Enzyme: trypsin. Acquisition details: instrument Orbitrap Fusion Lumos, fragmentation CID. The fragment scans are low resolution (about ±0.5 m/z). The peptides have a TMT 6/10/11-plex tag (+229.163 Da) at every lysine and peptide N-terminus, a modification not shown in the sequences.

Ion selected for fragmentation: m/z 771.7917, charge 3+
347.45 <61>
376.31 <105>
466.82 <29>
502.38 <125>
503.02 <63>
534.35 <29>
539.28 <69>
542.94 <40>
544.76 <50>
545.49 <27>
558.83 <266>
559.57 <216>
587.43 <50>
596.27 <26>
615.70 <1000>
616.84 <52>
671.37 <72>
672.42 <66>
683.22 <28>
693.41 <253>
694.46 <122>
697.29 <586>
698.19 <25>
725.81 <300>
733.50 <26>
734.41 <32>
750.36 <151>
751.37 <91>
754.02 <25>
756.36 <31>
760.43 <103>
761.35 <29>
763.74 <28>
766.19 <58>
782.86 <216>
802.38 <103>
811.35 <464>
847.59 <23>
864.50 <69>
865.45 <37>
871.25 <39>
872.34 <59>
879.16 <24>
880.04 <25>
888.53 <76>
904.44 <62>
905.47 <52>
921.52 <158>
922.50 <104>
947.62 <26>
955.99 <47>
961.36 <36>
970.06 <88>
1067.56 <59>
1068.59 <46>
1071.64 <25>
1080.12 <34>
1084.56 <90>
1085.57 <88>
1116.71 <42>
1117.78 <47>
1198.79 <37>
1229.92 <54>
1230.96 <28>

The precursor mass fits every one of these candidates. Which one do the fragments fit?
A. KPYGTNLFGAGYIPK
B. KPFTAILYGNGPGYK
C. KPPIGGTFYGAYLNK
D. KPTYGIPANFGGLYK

Option B, KPFTAILYGNGPGYK.

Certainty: 99%
Assigned peaks: y1 376.31, y2 539.28, y3 596.27, y4 693.41, y5 750.36, y6 864.50, y7 921.52, y8 1084.56, y8++ 542.94, b1 587.43, b4++ 466.82, b5++ 502.38, b6 1116.71, b6++ 558.83, b7 1229.92, b7++ 615.70, b8++ 697.29, b9++ 725.81, b10++ 782.86, b11++ 811.35, y8-NH3 1067.56, b11-H2O++ or b11-NH3++ 802.38, y4 isotope 694.46, y5 isotope 751.37, y6 isotope 865.45, y7 isotope 922.50, y8-NH3 isotope 1068.59, b7 isotope 1230.96